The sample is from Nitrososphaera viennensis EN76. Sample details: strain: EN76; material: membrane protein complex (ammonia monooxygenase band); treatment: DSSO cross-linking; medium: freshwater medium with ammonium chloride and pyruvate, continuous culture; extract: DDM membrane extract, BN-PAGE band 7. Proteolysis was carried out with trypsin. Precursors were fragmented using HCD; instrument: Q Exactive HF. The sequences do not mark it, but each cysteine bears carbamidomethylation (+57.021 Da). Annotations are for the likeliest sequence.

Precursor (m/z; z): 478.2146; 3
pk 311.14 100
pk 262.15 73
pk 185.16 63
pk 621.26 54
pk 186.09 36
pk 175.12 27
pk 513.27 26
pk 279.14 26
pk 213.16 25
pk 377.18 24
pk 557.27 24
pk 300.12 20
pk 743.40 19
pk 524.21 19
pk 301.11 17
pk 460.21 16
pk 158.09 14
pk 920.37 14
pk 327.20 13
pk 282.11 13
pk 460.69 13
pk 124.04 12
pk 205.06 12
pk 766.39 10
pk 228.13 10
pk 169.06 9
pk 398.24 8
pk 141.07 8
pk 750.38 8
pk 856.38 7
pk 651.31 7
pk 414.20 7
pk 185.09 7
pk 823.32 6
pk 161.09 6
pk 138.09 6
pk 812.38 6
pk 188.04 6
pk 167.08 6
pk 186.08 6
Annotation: 175.12 y1 +R, 262.15 y2 +S, 377.18 y3 +N[+0.9840], 524.21 y4 +M[+15.9949], 621.26 y5 +P, 311.14 y5^2, 823.32 y7 +SD, 920.37 y8 +P, 460.69 y8^2, 213.16 b2 +VL, 327.20 b3 +N, 398.24 b4 +A, 513.27 b5 +D, 812.38 b8 +PSD, 158.09 y1-NH3, 460.21 y4-CH4SO, 557.27 y5-CH4SO, 279.14 y5-CH4SO^2, 856.38 y8-CH4SO, 185.16 a2, 167.08 int PS-H2O, 185.09 int PS, 186.09 int NA, 228.13 int LN, 282.11 int DPS-H2O, 300.12 int DPS, 301.11 int NAD, 414.20 int LNAD
Possible peptides:
1. VLNADPSDPM[+15.9949]N[+0.9840]SR, 98%
Molecular formula: C57H93N17O24S
Measured neutral mass: 1431.622 Da
Order not shown by the fragments: V1-L2, S7-D8